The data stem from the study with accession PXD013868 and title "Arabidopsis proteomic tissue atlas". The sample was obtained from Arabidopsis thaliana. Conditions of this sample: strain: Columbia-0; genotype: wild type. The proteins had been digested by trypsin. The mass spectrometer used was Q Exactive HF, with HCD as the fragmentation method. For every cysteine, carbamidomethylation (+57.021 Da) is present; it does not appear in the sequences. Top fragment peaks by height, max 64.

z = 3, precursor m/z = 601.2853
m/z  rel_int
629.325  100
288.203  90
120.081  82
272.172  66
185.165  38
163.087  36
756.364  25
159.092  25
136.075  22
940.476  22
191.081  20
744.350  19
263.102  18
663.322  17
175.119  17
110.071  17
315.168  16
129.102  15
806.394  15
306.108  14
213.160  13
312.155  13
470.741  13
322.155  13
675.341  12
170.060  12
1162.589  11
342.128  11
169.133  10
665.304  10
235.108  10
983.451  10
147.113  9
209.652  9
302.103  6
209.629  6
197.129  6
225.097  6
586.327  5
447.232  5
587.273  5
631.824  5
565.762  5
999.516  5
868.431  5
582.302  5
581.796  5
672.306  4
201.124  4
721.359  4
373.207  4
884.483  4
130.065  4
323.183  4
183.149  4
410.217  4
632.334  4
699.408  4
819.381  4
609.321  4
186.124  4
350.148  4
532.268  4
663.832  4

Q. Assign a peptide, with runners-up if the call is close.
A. [Carbamyl]-FDFSHGKPVDPEDLR (85%)

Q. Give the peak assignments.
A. immonium H (110.07), immonium F (120.08), a1 (163.09), PV-CO internal (169.13), y1 (175.12), GK internal (186.12), b1 (191.08), PV internal (197.13), SH internal (225.10), FS internal (235.11), DF internal (263.10), y2 (288.20), b2 (306.11), PVD internal (312.16), y5²⁺ (315.17), HGK internal (323.18), DPE internal (342.13), SHGK internal (410.22), y8²⁺ (470.74), y4 (532.27), b10²⁺ (587.27), y5 (629.33), y11²⁺ (631.82), y12²⁺ (675.34), y6 (744.35), y14²⁺ (806.39), y8 (940.48)

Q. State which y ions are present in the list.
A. y1, y2, y4, y5, y6, y8, y11, y12 and y14.